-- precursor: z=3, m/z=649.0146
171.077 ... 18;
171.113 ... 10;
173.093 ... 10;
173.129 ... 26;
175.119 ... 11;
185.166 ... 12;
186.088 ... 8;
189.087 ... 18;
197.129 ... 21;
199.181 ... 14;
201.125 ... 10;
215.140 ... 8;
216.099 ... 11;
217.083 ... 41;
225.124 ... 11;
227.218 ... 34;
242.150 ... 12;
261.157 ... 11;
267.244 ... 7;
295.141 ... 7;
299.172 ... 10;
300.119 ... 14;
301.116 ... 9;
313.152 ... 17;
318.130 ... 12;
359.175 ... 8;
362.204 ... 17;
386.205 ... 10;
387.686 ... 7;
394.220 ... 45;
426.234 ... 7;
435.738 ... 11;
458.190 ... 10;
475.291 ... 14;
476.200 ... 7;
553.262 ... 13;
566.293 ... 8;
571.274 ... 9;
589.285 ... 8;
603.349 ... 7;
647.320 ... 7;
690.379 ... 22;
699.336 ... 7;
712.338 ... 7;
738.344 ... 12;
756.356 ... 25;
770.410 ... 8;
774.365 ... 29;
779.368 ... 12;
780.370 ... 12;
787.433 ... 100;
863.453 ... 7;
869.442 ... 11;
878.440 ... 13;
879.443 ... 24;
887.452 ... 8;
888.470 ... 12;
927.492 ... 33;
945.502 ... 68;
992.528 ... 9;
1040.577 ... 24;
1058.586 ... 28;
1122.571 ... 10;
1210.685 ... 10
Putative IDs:
1) TN(deam)TASLQGILGTPSQLTNK (0.95)
Precursor mass error: +2.9 ppm | Matched intensity: 73% | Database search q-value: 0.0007 | Measured neutral mass: 1944.022 Da | Residues the ladder does not order: T1-N2, A4-S5, Q7-G8, G11-T12, N18-K19
Peak identities: {"y7": 787.433, "y9": 945.502, "y7(2+)": 394.220, "b2": 217.083, "y9-18": 927.492, "b8": 774.365, "y10": 1058.586, "SL-28 internal": 173.129, "b8-18": 756.356, "y10-18": 1040.577, "y6": 690.379, "LT-18 internal": 197.129, "a2": 189.087, "y3": 362.204, "PSQ internal": 313.152, "b3-18": 300.119, "y4": 475.291, "b3": 318.130, "LQ internal": 242.150, "b9-18": 869.442, "y2": 261.157, "SQ internal": 216.099, "y8-18(2+)": 435.738, "SLQG internal": 386.205, "LQG internal": 299.172, "y3-17(2+)": 173.093, "GI internal": 171.113, "SL internal": 201.125, "b5-18": 458.190, "y12-18": 1210.685, "b6-18": 571.274, "LT internal": 215.140, "b6": 589.285, "QG internal": 186.088, "b9": 887.452, "y7-17": 770.410, "y5": 603.349, "b5": 476.200, "b7-18": 699.336, "PSQ-18 internal": 295.141, "PSQL internal": 426.234}

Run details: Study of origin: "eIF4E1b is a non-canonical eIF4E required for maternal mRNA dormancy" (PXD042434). Species: Danio rerio. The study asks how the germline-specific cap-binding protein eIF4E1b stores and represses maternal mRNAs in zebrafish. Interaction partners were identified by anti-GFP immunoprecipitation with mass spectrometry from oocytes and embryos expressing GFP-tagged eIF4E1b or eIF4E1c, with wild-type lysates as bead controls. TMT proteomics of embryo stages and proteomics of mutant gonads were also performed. The protease used was trypsin. Precursor fragmentation: HCD.